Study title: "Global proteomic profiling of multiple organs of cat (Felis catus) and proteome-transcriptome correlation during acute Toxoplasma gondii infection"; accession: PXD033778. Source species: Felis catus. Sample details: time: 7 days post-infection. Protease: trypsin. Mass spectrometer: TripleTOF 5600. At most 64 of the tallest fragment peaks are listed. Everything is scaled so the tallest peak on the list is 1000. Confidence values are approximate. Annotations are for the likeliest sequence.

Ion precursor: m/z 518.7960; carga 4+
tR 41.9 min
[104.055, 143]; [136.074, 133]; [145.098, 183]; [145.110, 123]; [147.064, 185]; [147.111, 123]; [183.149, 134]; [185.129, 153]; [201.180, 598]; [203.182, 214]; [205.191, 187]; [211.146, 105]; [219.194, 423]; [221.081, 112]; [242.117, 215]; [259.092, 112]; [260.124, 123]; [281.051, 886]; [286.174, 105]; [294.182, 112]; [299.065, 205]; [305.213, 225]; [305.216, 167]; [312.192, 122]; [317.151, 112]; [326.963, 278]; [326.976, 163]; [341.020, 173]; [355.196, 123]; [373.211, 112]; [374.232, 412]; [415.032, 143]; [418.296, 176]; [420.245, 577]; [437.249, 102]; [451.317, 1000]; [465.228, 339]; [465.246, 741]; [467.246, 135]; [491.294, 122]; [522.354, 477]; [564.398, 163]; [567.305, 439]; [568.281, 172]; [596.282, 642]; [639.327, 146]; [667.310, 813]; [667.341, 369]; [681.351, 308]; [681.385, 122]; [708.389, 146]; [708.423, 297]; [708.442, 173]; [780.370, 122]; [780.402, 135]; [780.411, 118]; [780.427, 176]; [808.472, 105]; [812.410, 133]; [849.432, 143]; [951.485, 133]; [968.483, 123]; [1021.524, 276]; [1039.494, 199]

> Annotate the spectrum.
260.124,STA internal
286.174,TAI internal
305.213,tag ion
437.249,a_1
451.317,y_1
465.246,b_1
522.354,y_2
596.282,b_2
639.327,a_3
708.423,y_4
780.402,b_4
849.432,b_5-H2O
968.483,b_6

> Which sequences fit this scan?
(itraq8)-C(cam)MALSTAILVGEAK(itraq8)
Reliability: 99%
Lower-ranked matches: nothing close

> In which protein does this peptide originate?
methylmalonate-semialdehyde dehydrogenase (CoA acylating) (ALDH6A1, A0ABI8AAA9), residues 352 to 365.

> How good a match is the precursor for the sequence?
Theoretical m/z = 518.7980, thus error = -4.0 ppm.